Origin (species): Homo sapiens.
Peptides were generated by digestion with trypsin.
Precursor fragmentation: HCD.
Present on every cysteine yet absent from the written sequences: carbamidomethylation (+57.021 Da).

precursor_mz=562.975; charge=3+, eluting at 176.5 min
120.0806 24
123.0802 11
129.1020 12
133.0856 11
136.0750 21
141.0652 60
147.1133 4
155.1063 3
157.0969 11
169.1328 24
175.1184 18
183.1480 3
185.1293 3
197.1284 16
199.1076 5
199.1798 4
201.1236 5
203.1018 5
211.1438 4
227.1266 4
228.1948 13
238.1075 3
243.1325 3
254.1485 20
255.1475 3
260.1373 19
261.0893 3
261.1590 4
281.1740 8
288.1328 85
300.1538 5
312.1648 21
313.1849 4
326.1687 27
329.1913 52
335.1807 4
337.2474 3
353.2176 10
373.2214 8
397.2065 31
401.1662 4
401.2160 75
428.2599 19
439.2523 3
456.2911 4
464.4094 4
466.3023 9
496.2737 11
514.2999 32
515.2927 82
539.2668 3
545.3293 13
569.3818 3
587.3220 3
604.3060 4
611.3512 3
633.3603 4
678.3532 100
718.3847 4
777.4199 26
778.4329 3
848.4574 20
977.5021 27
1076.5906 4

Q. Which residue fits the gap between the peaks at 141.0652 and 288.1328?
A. The separation is 147.0676, consistent with phenylalanine (F) at residue mass 147.0684.

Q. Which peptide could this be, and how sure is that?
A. (carb)-PFLLPVEAVYSVPGR
P(correct): 99%
Alternative assignments: none in contention

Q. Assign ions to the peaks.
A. imm(F) = 120.08, imm(Y) = 136.08, b1 = 141.07, int(PV-CO) = 169.13, y1 = 175.12, int(LP-CO) = 183.15, int(PV) = 197.13, int(LP) = 211.14, int(VPG) = 254.15, a2 = 260.14, int(FL) = 261.16, b2 = 288.13, int(VEA) = 300.15, y3-NH3 = 312.16, int(PVE) = 326.17, y3 = 329.19, a3 = 373.22, int(PVEA) = 397.21, b3 = 401.22, y4 = 428.26, int(LPVE) = 439.25, int(PVEAV) = 496.27, b4 = 514.30, y5 = 515.29, b5 = 611.35, y6 = 678.35, y7 = 777.42, y8 = 848.46, y9 = 977.50

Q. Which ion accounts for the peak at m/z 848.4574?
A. m/z 848.4574 represents y8, namely the last 8 residues (AVYSVPGR), charge 1+.

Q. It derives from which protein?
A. Elongation factor Tu, mitochondrial (TUFM, P49411), residues 260 to 274.

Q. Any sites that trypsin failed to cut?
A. Zero.

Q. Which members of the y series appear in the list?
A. y1, y3, y4, y5, y6, y7, y8 and y9.